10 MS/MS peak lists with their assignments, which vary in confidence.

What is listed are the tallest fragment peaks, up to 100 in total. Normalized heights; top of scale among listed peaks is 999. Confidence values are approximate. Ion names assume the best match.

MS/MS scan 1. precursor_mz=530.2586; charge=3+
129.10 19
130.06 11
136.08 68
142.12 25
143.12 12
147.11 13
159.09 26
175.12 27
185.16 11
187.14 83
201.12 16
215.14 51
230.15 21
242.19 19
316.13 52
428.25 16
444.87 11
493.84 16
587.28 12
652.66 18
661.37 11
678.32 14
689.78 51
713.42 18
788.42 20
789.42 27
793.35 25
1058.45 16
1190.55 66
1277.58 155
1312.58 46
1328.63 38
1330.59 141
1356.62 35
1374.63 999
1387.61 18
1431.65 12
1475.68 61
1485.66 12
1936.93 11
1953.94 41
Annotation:
175.12	y_1
1190.55	y_10
1277.58	y_11
1374.63	y_12
1475.68	y_13
215.14	b_2
1356.62	y_12-H2O
187.14	a_2
136.08	Imm-Y
Sequences that fit:
  ITPSYVAFTPEGER plus a sodium ion in place of a proton (+21.982 Da), site not determined (prob. 0.40)

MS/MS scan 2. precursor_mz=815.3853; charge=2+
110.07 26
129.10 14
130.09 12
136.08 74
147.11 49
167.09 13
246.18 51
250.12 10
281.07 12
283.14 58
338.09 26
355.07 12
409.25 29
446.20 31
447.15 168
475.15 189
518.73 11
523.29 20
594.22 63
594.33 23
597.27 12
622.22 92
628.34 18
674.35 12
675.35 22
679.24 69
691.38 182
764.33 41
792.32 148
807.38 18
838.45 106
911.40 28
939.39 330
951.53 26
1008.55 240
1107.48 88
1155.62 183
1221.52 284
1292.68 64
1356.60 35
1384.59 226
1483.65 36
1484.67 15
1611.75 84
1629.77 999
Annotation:
147.11	y_1
246.18	y_2
409.25	y_3
523.29	y_4
594.33	y_5
691.38	y_6
838.45	y_7
951.53	y_8
1008.55	y_9
1155.62	y_10
1292.68	y_11
675.35	y_12^2
281.07	b_2
338.09	b_3
475.15	b_4
622.22	b_5
679.24	b_6
792.32	b_7
939.39	b_8
518.73	b_9^2
1107.48	b_10
1221.52	b_11
1384.59	b_12
1483.65	b_13
129.10	y_1-H2O
130.09	y_1-NH3
674.35	y_6-NH3
447.15	a_4
594.22	a_5
764.33	a_7
911.40	a_8
1356.60	a_12
1629.77	precursor
283.14	int. PAN
446.20	int. PANY
110.07	Imm-H
136.08	Imm-Y
Sequences that fit:
  C(pyrocam)HGHFGLFPANYVK (prob. 0.75)

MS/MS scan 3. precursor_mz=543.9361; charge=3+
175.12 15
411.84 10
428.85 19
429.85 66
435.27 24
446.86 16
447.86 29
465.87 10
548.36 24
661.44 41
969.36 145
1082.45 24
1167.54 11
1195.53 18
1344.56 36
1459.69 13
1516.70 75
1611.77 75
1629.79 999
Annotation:
175.12	y_1
435.27	y_3
548.36	y_4
661.44	y_5
1459.69	y_12
1516.70	y_13
969.36	b_9
1082.45	b_10
1195.53	b_11
1167.54	a_11
1629.79	precursor
Sequences that fit:
  IGSFGPQEDLLFLR, carrying a calcium ion in place of two protons (+37.947 Da) at an undetermined site (prob. 0.40)

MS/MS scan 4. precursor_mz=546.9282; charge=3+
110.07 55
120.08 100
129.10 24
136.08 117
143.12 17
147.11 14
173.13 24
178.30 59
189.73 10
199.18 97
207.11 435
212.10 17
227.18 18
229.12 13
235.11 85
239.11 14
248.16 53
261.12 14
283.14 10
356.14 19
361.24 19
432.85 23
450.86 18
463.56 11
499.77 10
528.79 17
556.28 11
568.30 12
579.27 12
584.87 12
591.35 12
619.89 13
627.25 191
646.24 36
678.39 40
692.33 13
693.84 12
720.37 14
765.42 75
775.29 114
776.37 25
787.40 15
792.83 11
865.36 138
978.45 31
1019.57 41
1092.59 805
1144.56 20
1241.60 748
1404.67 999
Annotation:
147.11	y_1
248.16	y_2
361.24	y_3
591.35	y_5
678.39	y_6
765.42	y_7
1144.56	y_10
1241.60	y_11
1404.67	y_12
776.37	y_13^2
235.11	b_2
775.29	b_6
129.10	y_1-H2O
693.84	y_12-H2O^2
207.11	a_2
229.12	int. EV
261.12	int. YP
120.08	Imm-F
136.08	Imm-Y
Sequences that fit:
  SFYPEEVSSMVLTK + a sodium ion in place of a proton (+21.982 Da) (site open) (prob. 0.90)
Protein's organism: Homo sapiens

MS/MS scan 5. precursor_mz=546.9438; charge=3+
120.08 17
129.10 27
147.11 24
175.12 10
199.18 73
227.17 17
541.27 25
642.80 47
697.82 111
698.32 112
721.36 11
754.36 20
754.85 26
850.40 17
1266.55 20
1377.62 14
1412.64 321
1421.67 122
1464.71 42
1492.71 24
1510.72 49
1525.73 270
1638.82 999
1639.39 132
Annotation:
147.11	y_1
642.80	y_12^2
1412.64	y_13
1525.73	y_14
227.17	b_2
1421.67	b_13
1492.71	b_14
129.10	y_1-H2O
697.82	y_13-H2O^2
698.32	y_13-NH3^2
754.36	y_14-H2O^2
754.85	y_14-NH3^2
199.18	a_2
1464.71	a_14
541.27	precursor-NH3^3
1638.82	precursor
120.08	Imm-F
Sequences that fit:
  LLQSNPVLEAFGNAK and a calcium ion in place of two protons (+37.947 Da), position not fixed by the fragments (prob. 0.40)

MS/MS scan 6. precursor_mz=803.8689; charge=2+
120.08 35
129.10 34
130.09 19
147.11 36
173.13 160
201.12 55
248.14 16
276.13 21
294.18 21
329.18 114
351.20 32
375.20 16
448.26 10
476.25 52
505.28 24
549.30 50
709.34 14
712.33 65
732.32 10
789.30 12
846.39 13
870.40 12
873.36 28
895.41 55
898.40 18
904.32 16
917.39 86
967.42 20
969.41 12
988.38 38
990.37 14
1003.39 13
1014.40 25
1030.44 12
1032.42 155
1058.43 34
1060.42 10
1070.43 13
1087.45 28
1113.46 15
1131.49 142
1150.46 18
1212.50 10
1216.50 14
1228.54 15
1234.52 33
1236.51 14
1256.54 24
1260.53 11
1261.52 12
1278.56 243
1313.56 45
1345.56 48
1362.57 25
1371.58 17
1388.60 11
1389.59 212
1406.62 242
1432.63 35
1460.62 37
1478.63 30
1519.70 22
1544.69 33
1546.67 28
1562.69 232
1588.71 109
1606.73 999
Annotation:
147.11	y_1
294.18	y_2
351.20	y_3
549.30	y_5
709.34	y_6
895.41	y_7
1032.42	y_8
1131.49	y_9
1278.56	y_10
1406.62	y_11
1519.70	y_12
201.12	b_2
329.18	b_3
476.25	b_4
712.33	b_6
1058.43	b_8
1256.54	b_10
1313.56	b_11
1460.62	b_12
129.10	y_1-H2O
130.09	y_1-NH3
1261.52	y_10-NH3
1388.60	y_11-H2O
1389.59	y_11-NH3
173.13	a_2
448.26	a_4
1030.44	a_8
1228.54	a_10
1432.63	a_12
1606.73	precursor
248.14	int. QF-CO
276.13	int. QF
375.20	int. QFV
120.08	Imm-F
Sequences that fit:
  SIQFVDWC(cam)PTGFK + a sodium ion in place of a proton (+21.982 Da) (site open) (prob. 0.90)

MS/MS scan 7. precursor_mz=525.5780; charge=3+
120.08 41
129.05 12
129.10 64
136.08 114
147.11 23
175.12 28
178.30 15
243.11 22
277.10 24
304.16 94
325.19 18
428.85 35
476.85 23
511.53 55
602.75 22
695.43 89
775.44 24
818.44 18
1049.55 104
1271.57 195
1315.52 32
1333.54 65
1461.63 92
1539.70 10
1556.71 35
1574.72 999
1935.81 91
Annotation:
175.12	y_1
304.16	y_2
602.75	y_9^2
1333.54	y_10
1461.63	y_11
1271.57	b_10
1315.52	y_10-H2O
1574.72	precursor
120.08	Imm-F
Sequences that fit:
  LKEIFMQVEDER, carrying a calcium ion in place of two protons (+37.947 Da) at an undetermined site (prob. 0.40)

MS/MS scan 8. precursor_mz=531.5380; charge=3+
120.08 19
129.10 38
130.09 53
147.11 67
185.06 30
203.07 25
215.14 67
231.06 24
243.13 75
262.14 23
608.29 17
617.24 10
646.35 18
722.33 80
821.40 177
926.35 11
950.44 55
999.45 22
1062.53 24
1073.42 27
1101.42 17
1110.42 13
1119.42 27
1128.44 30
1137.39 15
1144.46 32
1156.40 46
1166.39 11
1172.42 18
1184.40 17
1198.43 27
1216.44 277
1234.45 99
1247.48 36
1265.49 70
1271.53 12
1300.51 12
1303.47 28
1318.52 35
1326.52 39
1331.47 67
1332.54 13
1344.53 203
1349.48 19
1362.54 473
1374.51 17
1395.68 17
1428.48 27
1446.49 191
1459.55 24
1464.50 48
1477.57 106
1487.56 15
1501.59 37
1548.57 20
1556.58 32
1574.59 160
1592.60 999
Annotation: none made
Sequences that fit: no confident match

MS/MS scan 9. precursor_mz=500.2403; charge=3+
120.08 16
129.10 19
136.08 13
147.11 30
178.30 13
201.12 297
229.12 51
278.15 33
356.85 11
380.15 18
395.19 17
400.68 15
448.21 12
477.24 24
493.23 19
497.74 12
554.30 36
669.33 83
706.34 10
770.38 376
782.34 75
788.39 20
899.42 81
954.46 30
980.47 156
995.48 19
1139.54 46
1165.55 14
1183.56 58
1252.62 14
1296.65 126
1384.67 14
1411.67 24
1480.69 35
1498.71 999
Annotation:
477.24	y_5
1183.56	y_11
395.19	y_11^3
1296.65	y_12
1411.67	y_13
706.34	y_13^2
1165.55	y_11-H2O
1498.71	precursor
Sequences that fit:
  SDIDEIVLVGGSTR + a calcium ion in place of two protons (+37.947 Da) (site open) (prob. 0.30)

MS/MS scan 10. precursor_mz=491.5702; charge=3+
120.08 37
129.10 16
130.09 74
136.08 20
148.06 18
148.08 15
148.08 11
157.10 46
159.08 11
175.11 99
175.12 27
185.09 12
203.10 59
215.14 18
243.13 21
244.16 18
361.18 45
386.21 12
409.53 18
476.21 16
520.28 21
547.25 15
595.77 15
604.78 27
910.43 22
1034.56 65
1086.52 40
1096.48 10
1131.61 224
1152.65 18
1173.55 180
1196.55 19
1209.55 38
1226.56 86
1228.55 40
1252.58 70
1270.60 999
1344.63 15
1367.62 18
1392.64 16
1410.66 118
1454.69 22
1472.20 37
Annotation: none made
Sequences that fit: no reliable match

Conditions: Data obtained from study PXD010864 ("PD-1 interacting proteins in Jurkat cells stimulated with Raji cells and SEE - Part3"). The biological source of the sample is Homo sapiens. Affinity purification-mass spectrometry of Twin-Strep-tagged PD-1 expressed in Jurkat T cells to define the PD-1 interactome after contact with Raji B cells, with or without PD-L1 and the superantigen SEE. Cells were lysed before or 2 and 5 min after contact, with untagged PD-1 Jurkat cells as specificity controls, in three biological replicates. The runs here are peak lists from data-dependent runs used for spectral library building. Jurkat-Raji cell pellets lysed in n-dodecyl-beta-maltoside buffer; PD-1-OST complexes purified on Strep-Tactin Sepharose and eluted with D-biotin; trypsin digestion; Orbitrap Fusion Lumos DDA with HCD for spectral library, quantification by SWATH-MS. Proteins were proteolysed with trypsin. Instrument = Orbitrap Fusion Lumos. Fragments with a clear isotope pattern were recalculated as singly charged ions.